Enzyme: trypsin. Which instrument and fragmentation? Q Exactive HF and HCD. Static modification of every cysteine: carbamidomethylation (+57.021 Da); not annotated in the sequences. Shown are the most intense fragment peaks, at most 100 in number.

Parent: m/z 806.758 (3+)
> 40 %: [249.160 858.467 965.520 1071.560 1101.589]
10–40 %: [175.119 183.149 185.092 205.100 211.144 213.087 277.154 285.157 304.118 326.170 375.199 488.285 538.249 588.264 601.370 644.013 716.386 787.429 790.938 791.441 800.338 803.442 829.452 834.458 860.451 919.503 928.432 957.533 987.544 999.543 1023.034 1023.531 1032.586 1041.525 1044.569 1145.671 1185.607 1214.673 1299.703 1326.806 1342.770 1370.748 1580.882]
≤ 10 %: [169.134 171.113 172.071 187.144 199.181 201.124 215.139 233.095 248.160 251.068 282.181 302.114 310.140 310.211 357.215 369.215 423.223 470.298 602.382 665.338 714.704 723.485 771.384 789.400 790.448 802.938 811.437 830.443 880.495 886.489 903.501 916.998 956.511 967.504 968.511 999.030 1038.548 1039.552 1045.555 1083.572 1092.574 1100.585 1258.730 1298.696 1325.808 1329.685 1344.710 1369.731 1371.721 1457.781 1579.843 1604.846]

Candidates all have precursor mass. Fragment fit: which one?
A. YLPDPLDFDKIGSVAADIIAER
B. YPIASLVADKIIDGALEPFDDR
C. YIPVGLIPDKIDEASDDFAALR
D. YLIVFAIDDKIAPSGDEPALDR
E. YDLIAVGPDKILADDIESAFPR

A: YLPDPLDFDKIGSVAADIIAER. Totals of matched b and y ions: 21 for A, 2 for B, 4 for C, 3 for D and 2 for E.

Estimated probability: 0.99
Marked peaks: 965.520 [y18^2] | 249.160 [a2] | 1101.589 [y11] | 858.467 [y8] | 1071.560 [y20^2] | 787.429 [y7] | 716.386 [y6] | 213.087 [internal-PD] | 1214.673 [y12] | 601.370 [y5] | 860.451 [y16^2] | 183.149 [internal-LP-CO] | 277.154 [b2] | 326.170 [internal-LPD] | 185.092 [internal-PD-CO] | 488.285 [y4] | 1023.531 [y19^2+i] | 957.533 [y9] | 175.119 [y1] | 1044.569 [y10] | 588.264 [internal-PLDFD] | 211.144 [internal-LP] | 375.199 [y3] | 1342.770 [y13] | 538.249 [internal-PDPLD] | 803.442 [y15^2+i] | 1023.034 [y19^2] | 956.511 [y18-H2O^2] | 1457.781 [y14] | 916.998 [y17^2] | 802.938 [y15^2] | 357.215 [internal-DKI] | 423.223 [internal-LPDP] | 714.704 [y20^3] | 1604.846 [y15] | 310.140 [internal-PDP] | 171.113 [internal-IG] | 1083.572 [y11-H2O]